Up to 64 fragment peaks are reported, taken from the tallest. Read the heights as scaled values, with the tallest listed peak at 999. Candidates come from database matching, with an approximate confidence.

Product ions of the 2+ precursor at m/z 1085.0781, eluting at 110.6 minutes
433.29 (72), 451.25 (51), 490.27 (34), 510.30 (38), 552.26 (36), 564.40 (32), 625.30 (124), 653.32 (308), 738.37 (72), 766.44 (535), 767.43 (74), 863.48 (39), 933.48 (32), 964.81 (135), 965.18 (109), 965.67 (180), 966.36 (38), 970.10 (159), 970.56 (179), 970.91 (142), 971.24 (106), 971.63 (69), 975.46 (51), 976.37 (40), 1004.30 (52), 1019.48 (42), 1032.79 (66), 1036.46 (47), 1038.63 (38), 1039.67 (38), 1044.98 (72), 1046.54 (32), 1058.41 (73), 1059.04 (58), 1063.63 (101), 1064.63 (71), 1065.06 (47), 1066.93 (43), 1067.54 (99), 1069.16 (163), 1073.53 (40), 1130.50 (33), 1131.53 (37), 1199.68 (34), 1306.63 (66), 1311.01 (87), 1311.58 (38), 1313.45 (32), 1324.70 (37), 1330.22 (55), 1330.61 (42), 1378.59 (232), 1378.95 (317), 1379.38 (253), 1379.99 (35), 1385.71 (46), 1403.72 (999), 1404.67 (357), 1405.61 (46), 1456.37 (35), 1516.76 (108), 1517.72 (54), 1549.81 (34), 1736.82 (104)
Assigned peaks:
433.29 b1+
490.27 b2+
625.30 a3+
653.32 b3+
738.37 a4+
766.44 b4+
767.43 b4+ iso1
863.48 b5+
933.48 y9+
1306.63 y12+
1385.71 y13-H2O+
1403.72 y13+
1404.67 y13+ iso1
1516.76 y14+
1517.72 y14+ iso1
1736.82 y16+
Call: [+304.2071]-QGYLPPEFTAGLSSELR
Posterior probability: 90%
Other possibilities: none
Precursor mass error: -1.0 ppm; Bonds covered: 6 of 16; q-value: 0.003; Source protein: Membrane-associated tyrosine- and threonine-specific cdc2-inhibitory kinase (PKMYT1, Q99640); Position in protein: 317-333; Organism: Homo sapiens

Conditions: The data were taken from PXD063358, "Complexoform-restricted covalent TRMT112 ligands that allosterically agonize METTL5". The sample is from Homo sapiens. Conditions of this sample: strain: Ramos; material: cells; extract: streptavidin enrichment of probe-labelled proteins (protein-directed ABPP); method: TMT multiplex, MS3, Orbitrap; multiplexed conditions: DMSO or competitors FWG-1A, FWG-1B, FWG-2A, FWG-2B (50 µM, 3 h) followed by alkyne probes FWG-3A, FWG-3B, FWG-4A, FWG-4B (10 µM, 1 h); fraction: 08. Proteolytic enzyme: trypsin. Fragmentation used: CID. Expect fragment mass errors of up to 0.5 m/z.